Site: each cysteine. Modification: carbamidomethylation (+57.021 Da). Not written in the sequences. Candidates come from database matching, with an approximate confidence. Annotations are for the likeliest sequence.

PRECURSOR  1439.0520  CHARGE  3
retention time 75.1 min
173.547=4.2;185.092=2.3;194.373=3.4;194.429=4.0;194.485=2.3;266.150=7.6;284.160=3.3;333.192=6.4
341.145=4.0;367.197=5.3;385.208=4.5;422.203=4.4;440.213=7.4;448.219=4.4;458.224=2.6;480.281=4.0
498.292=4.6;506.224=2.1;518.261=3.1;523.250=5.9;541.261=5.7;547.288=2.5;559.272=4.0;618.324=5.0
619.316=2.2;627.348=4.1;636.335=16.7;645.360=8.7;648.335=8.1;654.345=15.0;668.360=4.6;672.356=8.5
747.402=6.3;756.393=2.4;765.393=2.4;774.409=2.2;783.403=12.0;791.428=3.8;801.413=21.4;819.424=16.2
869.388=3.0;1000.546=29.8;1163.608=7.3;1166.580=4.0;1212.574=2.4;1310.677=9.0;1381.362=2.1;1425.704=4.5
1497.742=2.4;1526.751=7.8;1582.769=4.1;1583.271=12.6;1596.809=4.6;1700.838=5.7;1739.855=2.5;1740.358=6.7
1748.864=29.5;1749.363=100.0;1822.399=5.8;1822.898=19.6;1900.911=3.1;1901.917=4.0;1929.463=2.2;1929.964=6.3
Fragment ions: internal SP = 185.09, internal PSV-H2O = 266.15, internal PSV = 284.16, y(2) = 333.19, b(4)-H2O = 341.15, internal PSVT = 385.21, b(5)-H2O = 440.21, y(3) = 448.22, b(5) = 458.22, internal PSVTL = 498.29, b(6)-H2O = 541.26, y(4) = 547.29, b(6) = 559.27, internal PSVTLF = 645.36, y(5) = 648.34, b(7)-H2O = 654.35, b(7) = 672.36, y(6) = 747.40, a(8) = 791.43, b(8)-H2O = 801.41, b(8) = 819.42, y(9) = 1000.55, y(10) = 1163.61, y(11) = 1310.68, y(12) = 1425.70, y(13) = 1526.75, y(31)-H2O²⁺ = 1739.86, y(31)-NH3²⁺ = 1740.36, y(31)²⁺ = 1748.86, y(31)²⁺+i = 1749.36, y(32)²⁺ = 1822.40, y(32)²⁺+i = 1822.90, y(16) = 1900.91, y(16)+i = 1901.92, y(34)²⁺ = 1929.46, y(34)²⁺+i = 1929.96
Interpretation: SSPSVTLFPPSSEELETNKATLVCTITDFYPGVVTVDWK
Assignment confidence: 0.90
PTMs: only the fixed ones; Calculated mass: 4314.1294 Da; Error: +1.1 ppm; Matched intensity: 75%; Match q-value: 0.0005; Measured neutral mass: 4314.134 Da

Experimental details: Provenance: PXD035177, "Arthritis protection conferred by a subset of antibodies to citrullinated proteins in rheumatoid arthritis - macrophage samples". The sample derives from Mus musculus. The sample: material: macrophage protein extract; treatment: LPS stimulation overnight; dose: 500 ng/ml LPS; extract: immunoprecipitation with biotinylated monoclonal antibody. Digestion enzyme: trypsin. Precursors were fragmented using HCD; instrument: Orbitrap Fusion Lumos.